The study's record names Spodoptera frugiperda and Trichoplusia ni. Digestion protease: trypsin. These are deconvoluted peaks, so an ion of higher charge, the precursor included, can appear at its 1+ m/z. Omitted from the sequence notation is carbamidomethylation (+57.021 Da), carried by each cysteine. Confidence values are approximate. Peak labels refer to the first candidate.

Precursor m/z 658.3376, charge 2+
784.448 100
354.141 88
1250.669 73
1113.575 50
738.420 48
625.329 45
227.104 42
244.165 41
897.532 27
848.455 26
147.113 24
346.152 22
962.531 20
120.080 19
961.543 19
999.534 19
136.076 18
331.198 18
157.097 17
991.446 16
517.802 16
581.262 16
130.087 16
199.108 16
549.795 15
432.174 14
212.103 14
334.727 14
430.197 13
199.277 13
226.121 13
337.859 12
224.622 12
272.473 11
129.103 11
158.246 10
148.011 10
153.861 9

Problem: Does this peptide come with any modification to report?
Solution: None to report.

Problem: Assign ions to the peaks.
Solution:
147.113: y1
244.165: y2
331.198: y3
625.329: y5
738.420: y6
999.534: y8
1113.575: y9
129.103: y1-H2O
130.087: y1-NH3
120.080: Imm-F

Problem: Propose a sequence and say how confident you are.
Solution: TTNNFIFFSPK (near certain, 99%)

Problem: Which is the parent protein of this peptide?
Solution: Moesin/ezrin/radixin homolog 1 (LOC118275153, A0A9R0DD87, Spodoptera frugiperda), residues 271 to 281; number of other genes with the same peptide: 3.

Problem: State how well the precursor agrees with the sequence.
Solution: The error is -0.1 ppm relative to the theoretical m/z of 658.3377.

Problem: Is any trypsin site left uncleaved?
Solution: It has none.